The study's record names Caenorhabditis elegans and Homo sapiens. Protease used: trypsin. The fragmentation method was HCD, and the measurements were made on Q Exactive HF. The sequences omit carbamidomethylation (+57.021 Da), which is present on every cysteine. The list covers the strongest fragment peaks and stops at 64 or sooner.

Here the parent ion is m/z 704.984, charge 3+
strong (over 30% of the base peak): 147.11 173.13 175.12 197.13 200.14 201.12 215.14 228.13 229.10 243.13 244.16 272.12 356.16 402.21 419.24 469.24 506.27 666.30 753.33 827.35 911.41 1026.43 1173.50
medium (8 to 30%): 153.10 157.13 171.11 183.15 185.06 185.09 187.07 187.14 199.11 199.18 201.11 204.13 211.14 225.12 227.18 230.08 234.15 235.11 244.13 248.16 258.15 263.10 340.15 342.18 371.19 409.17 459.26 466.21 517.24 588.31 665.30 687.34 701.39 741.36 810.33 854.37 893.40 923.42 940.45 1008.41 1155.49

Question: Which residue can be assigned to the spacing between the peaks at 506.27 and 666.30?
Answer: Spacing 160.03 -> cysteine (C) with carbamidomethylation, residue mass 160.03.

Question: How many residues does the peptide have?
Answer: The peptide is 19 residues long.

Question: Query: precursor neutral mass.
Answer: Taking the proton mass 1.00728 off the m/z and then multiplying by 3 gives 2111.930 Da.

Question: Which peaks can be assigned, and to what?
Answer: 175.12 y1 | 419.24 y3 | 506.27 y4 | 666.30 y5 | 753.33 y6 | 854.37 y7 | 911.41 y8 | 1026.43 y9 | 1173.50 y10 | 243.13 b2 | 827.35 b8 | 940.45 b9 | 402.21 y3-NH3 | 893.40 y8-H2O | 1008.41 y9-H2O | 1155.49 y10-H2O | 225.12 b2-H2O | 340.15 b3-H2O | 810.33 b8-NH3 | 923.42 b9-NH3 | 215.14 a2 | 185.09 internal PS | 200.14 internal NI-CO | 228.13 internal NI | 230.08 internal DN | 235.11 internal FD-CO | 263.10 internal FD | 356.16 internal NPSG | 469.24 internal PSGNI

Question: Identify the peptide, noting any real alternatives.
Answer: EIDNPSGNIFDGTSCSPFR
Confidence: near certain

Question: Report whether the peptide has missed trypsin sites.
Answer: None were missed.

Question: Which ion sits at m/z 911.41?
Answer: m/z 911.41 is due to y8, that is, the last 8 residues (GTSCSPFR), charge 1+.